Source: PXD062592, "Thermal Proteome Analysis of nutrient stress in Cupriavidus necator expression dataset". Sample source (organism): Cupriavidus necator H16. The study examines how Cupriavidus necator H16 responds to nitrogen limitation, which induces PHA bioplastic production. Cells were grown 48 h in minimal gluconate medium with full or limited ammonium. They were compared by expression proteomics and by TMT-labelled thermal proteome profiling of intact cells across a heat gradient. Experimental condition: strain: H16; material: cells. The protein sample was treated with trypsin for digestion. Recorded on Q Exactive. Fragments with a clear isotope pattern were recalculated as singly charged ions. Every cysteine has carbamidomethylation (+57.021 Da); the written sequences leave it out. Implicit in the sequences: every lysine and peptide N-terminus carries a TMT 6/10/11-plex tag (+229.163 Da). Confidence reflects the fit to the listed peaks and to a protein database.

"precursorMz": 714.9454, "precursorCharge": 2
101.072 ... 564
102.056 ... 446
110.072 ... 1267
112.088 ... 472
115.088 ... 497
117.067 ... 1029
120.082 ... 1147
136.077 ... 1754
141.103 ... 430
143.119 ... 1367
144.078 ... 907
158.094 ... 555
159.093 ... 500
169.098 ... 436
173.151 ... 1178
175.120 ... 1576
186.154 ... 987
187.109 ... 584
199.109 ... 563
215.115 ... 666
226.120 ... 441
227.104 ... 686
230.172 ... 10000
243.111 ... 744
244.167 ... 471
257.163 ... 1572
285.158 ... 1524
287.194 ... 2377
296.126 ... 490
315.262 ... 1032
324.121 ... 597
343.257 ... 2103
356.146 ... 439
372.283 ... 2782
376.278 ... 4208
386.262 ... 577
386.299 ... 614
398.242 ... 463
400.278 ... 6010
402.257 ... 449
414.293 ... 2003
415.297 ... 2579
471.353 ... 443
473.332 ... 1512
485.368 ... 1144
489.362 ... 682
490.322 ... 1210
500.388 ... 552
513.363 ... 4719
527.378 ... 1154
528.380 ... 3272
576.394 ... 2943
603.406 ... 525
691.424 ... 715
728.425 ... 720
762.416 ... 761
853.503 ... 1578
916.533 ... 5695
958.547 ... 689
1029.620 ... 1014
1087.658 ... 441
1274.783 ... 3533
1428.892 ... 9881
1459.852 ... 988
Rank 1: GILPQDSLK
Confidence: confident, 99%
Not ruled out: n/a
Modified residues: only the fixed ones | Formula: C59[13C]8H115N13[15N]2O18 | Precursor error: +0.6 ppm | Intensity explained: 53% | Backbone bonds with an ion: 7 of 8 | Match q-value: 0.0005 | Species: Cupriavidus necator | Measured neutral mass: 1427.876 Da
Peaks accounted for:
m/z 376.278: y1
m/z 489.362: y2
m/z 576.394: y3
m/z 691.424: y4
m/z 916.533: y6
m/z 1029.620: y7
m/z 287.194: b1
m/z 400.278: b2
m/z 513.363: b3
m/z 853.503: b6
m/z 471.353: y2-H2O
m/z 372.283: a2
m/z 485.368: a3
m/z 1428.892: p
m/z 101.072: Q immonium
m/z 230.172: cleaved tag